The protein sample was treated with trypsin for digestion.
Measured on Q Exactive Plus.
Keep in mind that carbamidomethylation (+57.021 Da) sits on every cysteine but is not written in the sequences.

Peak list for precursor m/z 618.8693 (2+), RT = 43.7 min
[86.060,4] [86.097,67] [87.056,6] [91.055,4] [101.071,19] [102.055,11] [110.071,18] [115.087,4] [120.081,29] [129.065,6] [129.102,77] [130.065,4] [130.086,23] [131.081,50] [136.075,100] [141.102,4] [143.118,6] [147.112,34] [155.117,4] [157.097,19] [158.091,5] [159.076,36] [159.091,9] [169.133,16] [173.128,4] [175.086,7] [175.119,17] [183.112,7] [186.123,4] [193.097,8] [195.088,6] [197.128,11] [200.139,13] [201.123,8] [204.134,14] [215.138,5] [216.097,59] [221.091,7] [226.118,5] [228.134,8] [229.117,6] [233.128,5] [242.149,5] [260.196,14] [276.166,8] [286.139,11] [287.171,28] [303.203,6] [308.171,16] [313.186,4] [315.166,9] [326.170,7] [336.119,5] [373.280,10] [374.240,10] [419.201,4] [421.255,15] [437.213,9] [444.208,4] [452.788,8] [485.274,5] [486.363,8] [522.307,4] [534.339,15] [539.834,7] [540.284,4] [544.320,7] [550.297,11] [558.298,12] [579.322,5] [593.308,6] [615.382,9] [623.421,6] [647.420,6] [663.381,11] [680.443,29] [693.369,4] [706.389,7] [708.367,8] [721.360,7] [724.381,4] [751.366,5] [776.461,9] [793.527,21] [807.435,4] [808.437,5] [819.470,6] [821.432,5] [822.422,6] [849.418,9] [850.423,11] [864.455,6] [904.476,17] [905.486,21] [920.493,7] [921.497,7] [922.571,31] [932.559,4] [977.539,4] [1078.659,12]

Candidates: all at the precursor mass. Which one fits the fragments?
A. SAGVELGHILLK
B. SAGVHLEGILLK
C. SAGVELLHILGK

Final answer: A, SAGVELGHILLK.

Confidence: 0.99
Peak identities:
129.102	y1-H2O
86.097	immonium L/I
216.097	b3
131.081	a2
159.076	b2
147.112	y1
922.571	y8
680.443	y6
287.171	a4
130.086	y1-NH3
793.527	y7
110.071	immonium H
308.171	internal-LGH
421.255	internal-LGHI
260.196	y2
1078.659	y10
102.055	immonium E
286.139	internal-GVE
373.280	y3
315.166	b4
437.213	internal-ELGH
452.788	y8-H2O++
486.363	y4
228.134	internal-AGV
539.834	y10++
623.421	y5
864.455	b9
751.366	b8
977.539	b10
444.208	b5